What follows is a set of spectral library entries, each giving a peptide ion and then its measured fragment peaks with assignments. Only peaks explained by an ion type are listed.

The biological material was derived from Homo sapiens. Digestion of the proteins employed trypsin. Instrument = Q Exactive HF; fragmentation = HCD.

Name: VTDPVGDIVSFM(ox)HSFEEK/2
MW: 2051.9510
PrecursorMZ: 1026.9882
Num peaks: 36
110.072 67 imm(H)
120.081 60 imm(F)
129.103 53 y1-H2O
130.087 19 y1-NH3
147.113 43 y1
169.134 47 internal PV-CO
173.129 18 a2
183.114 18 b2-H2O
197.129 41 internal PV
213.088 18 internal DP
229.121 19 internal DI
258.146 19 y2-H2O
298.142 37 b3-H2O
312.155 19 internal DPV
316.153 26 b3
369.178 75 internal DPVG
413.207 40 b4
482.265 27 internal PVGDI
552.269 22 y4
581.329 27 internal PVGDIV
639.299 37 y5
684.318 33 b7
776.358 33 y6
797.407 40 b8
859.403 20 y7-CH4SO
860.406 34 y15-H2O++
869.413 100 y15++
923.404 24 y7
1070.480 26 y8
1093.500 34 y9-CH4SO
1157.496 66 y9
1256.566 66 y10
1369.638 22 y11
1477.700 21 y13-CH4SO
1478.695 26 y13-CH4SO M+1
1541.684 50 y13
Probability correct: 99%

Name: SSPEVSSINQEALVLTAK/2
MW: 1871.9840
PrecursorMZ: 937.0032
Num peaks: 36
101.072 6 imm(Q)
129.103 18 y1-H2O
130.087 9 y1-NH3
147.114 19 y1
175.072 6 b2
199.109 23 internal PE-CO
201.124 6 y2-NH3
218.151 16 y2
227.103 100 internal PE
244.130 10 a3
254.114 8 b3-H2O
314.135 9 internal SPE
319.198 26 y3
326.172 63 internal PEV
373.173 6 a4
383.157 10 b4-H2O
401.168 37 b4
413.204 24 internal SPEV
432.284 40 y4
472.240 6 a5
482.229 26 b5-H2O
500.237 24 b5
531.355 19 y5
644.434 12 y6
715.472 16 y7
840.961 7 y16-H2O++
841.459 10 y16-NH3++
844.520 15 y8
849.973 38 y16++
972.574 14 y9
1086.620 63 y10
1199.714 19 y11
1286.736 30 y12
1356.735 7 y13-NH3
1373.771 78 y13
1472.835 15 y14
Probability correct: 99%